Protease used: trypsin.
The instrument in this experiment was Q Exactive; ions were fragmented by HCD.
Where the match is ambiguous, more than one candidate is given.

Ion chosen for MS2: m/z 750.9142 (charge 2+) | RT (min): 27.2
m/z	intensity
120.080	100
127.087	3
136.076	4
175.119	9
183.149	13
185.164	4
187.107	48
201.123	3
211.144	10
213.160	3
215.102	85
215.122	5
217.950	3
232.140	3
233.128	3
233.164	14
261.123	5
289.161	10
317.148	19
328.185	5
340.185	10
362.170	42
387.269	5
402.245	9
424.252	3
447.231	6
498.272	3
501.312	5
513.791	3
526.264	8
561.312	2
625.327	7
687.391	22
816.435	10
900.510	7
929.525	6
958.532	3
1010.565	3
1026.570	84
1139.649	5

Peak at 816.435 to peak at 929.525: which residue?
The peaks are 113.090 apart, matching leucine or isoleucine (L/I) with residue mass 113.084.

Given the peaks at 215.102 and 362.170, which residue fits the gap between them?
The residue mass of phenylalanine (F) is 147.068, which matches the gap of 147.068.

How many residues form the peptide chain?
It has 13 residues.

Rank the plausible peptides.
DVFIPLEWVIGGR (prob. 99%)

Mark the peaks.
imm(F) = 120.08; b2 = 215.10; y9 = 1026.57; a2 = 187.11; b3 = 362.17; y6 = 687.39; int. IP-CO = 183.15; int. PLE = 340.19; y7 = 816.44; int. IP = 211.14; y3 = 289.16; y4 = 402.25; y1 = 175.12; int. PLEW = 526.26; y8 = 929.53; y5 = 501.31; y10 = 1139.65; int. VI-CO = 185.16; int. VI = 213.16; y9^2+ = 513.79; y2 = 232.14

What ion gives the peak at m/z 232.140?
Identity of m/z 232.140: y2 - the last 2 residues (GR), charge 1+.

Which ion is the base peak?
Identity of m/z 120.080: imm(F) - the immonium ion of phenylalanine.

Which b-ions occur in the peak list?
b2 and b3.